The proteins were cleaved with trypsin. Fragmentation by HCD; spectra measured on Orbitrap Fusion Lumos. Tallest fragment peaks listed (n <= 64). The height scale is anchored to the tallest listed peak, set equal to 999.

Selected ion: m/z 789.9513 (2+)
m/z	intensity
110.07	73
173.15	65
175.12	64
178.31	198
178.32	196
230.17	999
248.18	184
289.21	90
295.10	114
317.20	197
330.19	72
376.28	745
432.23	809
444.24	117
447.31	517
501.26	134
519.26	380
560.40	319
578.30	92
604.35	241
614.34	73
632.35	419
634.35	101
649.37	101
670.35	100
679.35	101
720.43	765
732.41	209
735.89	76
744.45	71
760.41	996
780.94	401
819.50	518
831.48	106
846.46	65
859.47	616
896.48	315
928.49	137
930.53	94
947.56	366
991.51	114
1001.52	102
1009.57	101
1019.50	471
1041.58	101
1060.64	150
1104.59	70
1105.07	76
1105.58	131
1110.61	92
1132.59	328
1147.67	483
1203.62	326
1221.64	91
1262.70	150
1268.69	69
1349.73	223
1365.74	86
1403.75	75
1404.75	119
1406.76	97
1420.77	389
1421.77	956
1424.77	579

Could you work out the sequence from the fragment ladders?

The precursor at m/z 789.9513 with charge 2+ has a neutral mass of 1577.888 Da.

y series, C-terminal residue first, counted from water plus a proton (19.018):
y1 376.28: +357.26 = K(+229.16)
y2 447.31: +71.03 = A
y3 560.40: +113.09 = L/I
y4 720.43: +160.03 = C(+57.02)
y5 819.50: +99.07 = V
y6 947.56: +128.06 = Q
y7 1060.64: +113.08 = L/I
y8 1147.67: +87.03 = S
y9 1262.70: +115.03 = D
Delta (MH+ - last y): 316.20 = S with the terminal +229.16

b ions: N-terminus first, starting mass one proton (1.007):
b1 317.20: +316.19 = S with the terminal +229.16
b2 432.23: +115.03 = D
b3 519.26: +87.03 = S
b4 632.35: +113.09 = L/I
b5 760.41: +128.06 = Q
b6 859.47: +99.06 = V
b7 1019.50: +160.03 = C(+57.02)
b8 1132.59: +113.09 = L/I
b9 1203.62: +71.03 = A
What is left from the last b ion to MH+ less water: 357.26 = K(+229.16)

The spectrum is assigned to [TMT6plex]-SDSLQVC[Carbamidomethyl]LAK[TMT6plex], calculated mass 1577.885 Da. Note that the steps do not separate L from I.

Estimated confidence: secure, 99%
Fragment assignments:
376.28 → y1 +K[TMT6plex]
447.31 → y2 +A
560.40 → y3 +L
720.43 → y4 +C[Carbamidomethyl]
819.50 → y5 +V
947.56 → y6 +Q
1060.64 → y7 +L
1147.67 → y8 +S
1262.70 → y9 +D
317.20 → b1 +[TMT6plex]-S
432.23 → b2 +D
519.26 → b3 +S
632.35 → b4 +L
760.41 → b5 +Q
859.47 → b6 +V
1019.50 → b7 +C[Carbamidomethyl]
1132.59 → b8 +L
1203.62 → b9 +A
930.53 → y6-NH3
614.34 → b4-H2O
289.21 → a1
604.35 → a4
732.41 → a5
831.48 → a6
991.51 → a7
1104.59 → a8
780.94 → prec-H2O++
230.17 → cleaved tag
Apparently also in the isolation window: [TMT6plex]-GRSEVENPGTTLYVTGLSTR (3+), giving y1 175.12, y6 634.35, y8 896.48, b7 1001.52, y9 1009.57, y10 1110.61, y12 1268.69, y13 1365.74